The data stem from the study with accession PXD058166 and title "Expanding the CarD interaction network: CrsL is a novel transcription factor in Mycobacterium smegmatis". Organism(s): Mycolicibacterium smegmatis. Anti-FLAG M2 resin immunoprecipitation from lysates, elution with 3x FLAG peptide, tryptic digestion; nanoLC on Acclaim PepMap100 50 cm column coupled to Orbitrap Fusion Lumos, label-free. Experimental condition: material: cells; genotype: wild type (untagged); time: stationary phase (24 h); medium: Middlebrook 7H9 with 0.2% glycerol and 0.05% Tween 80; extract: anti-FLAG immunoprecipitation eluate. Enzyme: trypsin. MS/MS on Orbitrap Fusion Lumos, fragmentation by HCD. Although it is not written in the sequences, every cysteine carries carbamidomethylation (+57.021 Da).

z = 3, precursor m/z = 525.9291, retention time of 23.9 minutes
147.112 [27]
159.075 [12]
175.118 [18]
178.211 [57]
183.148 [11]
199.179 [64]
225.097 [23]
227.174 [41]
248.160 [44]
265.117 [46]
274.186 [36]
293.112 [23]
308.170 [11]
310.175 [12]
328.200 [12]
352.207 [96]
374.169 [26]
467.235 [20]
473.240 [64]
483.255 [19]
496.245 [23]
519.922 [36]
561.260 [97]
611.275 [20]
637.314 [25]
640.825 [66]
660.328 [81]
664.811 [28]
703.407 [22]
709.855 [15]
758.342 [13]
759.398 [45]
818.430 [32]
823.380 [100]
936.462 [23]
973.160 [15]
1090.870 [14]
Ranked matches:
* ASHSDIFDGIRETK [98%]
Molecular formula: C67H106N20O24
Theoretical neutral mass: 1574.7689 Da
Share of listed intensity explained: 36%
Bond coverage: 7 of 13
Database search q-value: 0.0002
Protein's organism: Mycolicibacterium smegmatis
Residues the ladder does not order: A1-S2, S4-I6, G9-E12
Explained peaks: 147.112 y1+, 159.075 b2+, 248.160 y2+, 352.207 y6++, 473.240 y12+++, 483.255 y8++, 519.922 precursor-H2O+++, 611.275 b6+, 640.825 y11++, 664.811 b12++, 703.407 y6+, 758.342 b7+, 818.430 y7+